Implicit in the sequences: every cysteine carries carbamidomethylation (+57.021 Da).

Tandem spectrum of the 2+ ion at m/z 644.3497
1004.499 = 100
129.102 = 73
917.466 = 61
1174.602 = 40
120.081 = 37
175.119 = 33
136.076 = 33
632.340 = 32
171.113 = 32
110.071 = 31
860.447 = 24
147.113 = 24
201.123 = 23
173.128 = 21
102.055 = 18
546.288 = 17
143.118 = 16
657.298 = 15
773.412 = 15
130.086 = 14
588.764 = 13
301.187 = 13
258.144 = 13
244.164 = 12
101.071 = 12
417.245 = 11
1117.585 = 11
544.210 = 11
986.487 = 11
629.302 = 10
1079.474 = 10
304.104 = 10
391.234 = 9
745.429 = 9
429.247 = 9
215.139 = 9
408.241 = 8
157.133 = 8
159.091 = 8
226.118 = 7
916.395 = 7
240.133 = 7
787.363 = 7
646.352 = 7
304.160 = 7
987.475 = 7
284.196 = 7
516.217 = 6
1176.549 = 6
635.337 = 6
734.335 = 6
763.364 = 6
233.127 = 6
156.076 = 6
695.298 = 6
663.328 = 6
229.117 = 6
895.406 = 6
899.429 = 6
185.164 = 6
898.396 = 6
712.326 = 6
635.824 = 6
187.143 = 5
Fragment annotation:
175.119,y1
304.160,y2
417.245,y3
546.288,y4
773.412,y6
860.447,y7
917.466,y8
1004.499,y9
1117.585,y10
1174.602,y11
171.113,b2
284.196,b3
986.487,y9-H2O
987.475,y9-NH3
143.118,a2
635.337,p-H2O(2+)
240.133,GLS-H2O internal
258.144,GLS internal
101.071,immonium Q
102.055,immonium E
Top hit: IGLSGSQVELER 99%
Calculated monoisotopic mass: 1286.6830 Da; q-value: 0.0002; Neutral mass: 1286.685 Da

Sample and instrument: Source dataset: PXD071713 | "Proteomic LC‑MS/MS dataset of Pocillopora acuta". The sample derives from Pocillopora acuta. Experimental condition: material: whole larvae (pool of 10); time: stage 4 settler. The digest was prepared with trypsin. Tandem mass spectra were obtained on Q Exactive HF by means of HCD fragmentation.